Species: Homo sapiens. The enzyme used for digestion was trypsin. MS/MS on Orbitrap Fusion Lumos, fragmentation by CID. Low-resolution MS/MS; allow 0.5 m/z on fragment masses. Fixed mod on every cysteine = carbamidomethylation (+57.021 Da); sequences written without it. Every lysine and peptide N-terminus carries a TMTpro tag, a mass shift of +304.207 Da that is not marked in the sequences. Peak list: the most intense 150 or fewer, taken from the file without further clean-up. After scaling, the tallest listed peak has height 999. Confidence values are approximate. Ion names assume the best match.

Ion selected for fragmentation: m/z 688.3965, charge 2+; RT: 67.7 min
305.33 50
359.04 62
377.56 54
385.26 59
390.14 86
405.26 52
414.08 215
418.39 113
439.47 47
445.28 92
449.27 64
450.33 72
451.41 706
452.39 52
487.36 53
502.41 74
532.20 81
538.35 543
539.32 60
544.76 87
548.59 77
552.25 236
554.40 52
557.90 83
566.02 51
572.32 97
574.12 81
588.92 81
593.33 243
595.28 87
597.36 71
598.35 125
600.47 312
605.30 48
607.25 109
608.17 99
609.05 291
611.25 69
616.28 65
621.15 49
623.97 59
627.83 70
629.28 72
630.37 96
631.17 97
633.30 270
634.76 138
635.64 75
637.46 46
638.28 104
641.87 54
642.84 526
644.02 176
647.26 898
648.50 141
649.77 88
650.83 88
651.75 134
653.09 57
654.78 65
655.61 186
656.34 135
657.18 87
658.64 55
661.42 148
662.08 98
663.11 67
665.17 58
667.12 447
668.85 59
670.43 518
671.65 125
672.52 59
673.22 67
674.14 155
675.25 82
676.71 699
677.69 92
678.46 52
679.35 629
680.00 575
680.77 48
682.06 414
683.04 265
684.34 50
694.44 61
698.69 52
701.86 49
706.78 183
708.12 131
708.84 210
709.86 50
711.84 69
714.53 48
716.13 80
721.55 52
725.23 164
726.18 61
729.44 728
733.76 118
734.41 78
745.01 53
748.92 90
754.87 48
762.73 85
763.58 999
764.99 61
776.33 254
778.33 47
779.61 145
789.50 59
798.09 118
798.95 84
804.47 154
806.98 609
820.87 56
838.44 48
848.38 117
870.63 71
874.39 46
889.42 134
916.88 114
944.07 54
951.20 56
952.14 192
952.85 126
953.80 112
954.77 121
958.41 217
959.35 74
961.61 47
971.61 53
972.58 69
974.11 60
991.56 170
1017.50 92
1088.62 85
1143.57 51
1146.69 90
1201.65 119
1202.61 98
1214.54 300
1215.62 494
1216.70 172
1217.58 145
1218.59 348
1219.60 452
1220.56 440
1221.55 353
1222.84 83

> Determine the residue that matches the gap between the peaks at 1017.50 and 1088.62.
Delta = 71.12; match: alanine (A) (residue mass 71.04).

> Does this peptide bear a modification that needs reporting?
No modification to report.

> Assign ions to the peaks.
a1 390.14 | b1 418.39 | y4 487.36 | b2 532.20 | y5 600.47 | b3-H2O 629.28 | b3-NH3 630.37 | b3 647.26 | precursor-H2O 2+ 679.35 | y6 729.44 | b4 776.33 | b5 889.42 | y8 958.41 | y8 13C 959.35 | b6 1017.50 | b7 1088.62 | b8 1201.65 | b8 13C 1202.61

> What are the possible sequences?
LNDELQALR - secure

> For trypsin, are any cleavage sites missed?
None present.